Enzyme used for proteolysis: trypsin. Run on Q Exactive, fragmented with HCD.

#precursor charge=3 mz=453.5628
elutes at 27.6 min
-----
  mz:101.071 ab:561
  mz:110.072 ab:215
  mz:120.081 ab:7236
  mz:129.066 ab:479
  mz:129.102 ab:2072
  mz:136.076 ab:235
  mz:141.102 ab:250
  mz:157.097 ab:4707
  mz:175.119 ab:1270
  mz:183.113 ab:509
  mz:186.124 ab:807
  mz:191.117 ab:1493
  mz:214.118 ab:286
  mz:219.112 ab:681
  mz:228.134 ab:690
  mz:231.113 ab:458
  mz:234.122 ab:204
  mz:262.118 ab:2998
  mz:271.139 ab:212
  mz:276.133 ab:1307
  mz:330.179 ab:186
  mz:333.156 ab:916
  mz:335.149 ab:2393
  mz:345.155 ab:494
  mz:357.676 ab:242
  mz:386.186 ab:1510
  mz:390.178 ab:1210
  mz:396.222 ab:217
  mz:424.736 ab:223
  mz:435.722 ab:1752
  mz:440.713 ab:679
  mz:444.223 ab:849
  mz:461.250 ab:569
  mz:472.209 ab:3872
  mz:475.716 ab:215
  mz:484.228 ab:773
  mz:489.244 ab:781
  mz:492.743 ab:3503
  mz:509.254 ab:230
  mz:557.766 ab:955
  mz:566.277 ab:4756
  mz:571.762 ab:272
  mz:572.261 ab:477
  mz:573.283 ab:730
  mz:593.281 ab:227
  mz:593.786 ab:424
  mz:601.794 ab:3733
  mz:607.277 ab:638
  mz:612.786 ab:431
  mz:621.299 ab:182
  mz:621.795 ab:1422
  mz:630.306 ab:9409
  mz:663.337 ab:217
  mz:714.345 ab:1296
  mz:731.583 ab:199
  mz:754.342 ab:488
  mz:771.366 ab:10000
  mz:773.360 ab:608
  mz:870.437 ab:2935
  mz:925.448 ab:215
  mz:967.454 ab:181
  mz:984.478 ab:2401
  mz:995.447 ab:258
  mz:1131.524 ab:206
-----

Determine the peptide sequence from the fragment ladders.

Precursor at m/z 453.5628 and 3+, hence neutral mass 1357.667 Da.

The y series is read from the C-terminus and starts from water plus a proton (19.018):
y1 175.119: +156.101 = R
y2 335.149: +160.030 = C(+57.02)
y3 472.209: +137.060 = H
y ion 714.345: +242.136 = a gap that fits E + L/I, or K + N (order open)
y ion 771.366: +57.021 = G
y ion 870.437: +99.071 = V
y ion 984.478: +114.041 = N
What remains between the final y ion and the whole peptide (MH+)? 374.20 = an unresolved gap

The b ladder begins at 1.007 (a proton) and is read from the N-terminus:
b ion 157.097: +156.090 = a gap that fits R, or G + V (order open)
b ion 228.134: +71.037 = A
b ion 489.244: +261.110 = a gap that fits F + N (order open)

The complement of y 984.478 lies 147.07 from b 228.134: F

Result: (156.090 Da)AFNVG(242.136 Da)HC[+57.0215]R, incomplete where a mass is shown.

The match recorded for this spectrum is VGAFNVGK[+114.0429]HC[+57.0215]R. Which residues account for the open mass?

156.090 Da is VG, whose residues add up to 156.090.
242.136 Da is K[+114.0429], whose residues add up to 242.138.
The whole peptide comes to 1357.667 Da, against 1357.667 measured.

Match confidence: 99%
Fragment matches: 101.071 = internal GA-CO, 110.072 = H immonium, 120.081 = F immonium, 129.066 = internal GA, 129.102 = a2, 157.097 = b2, 175.119 = y1, 186.124 = internal NV-CO, 191.117 = internal AF-CO, 214.118 = internal NV, 219.112 = internal AF, 228.134 = b3, 234.122 = internal FN-CO, 262.118 = internal FN, 271.139 = internal NVG, 276.133 = internal GAF, 333.156 = internal AFN, 335.149 = y2, 357.676 = y4++, 386.186 = y5++, 390.178 = internal GAFN, 435.722 = y6++, 461.250 = a5, 472.209 = y3, 484.228 = y7-NH3++, 489.244 = b5, 492.743 = y7++, 557.766 = y8-NH3++, 566.277 = y8++, 593.281 = y9-NH3++, 601.794 = y9++, 621.795 = y10-NH3++, 630.306 = y10++, 714.345 = y4, 754.342 = y5-NH3, 771.366 = y5, 870.437 = y6, 967.454 = y7-NH3, 984.478 = y7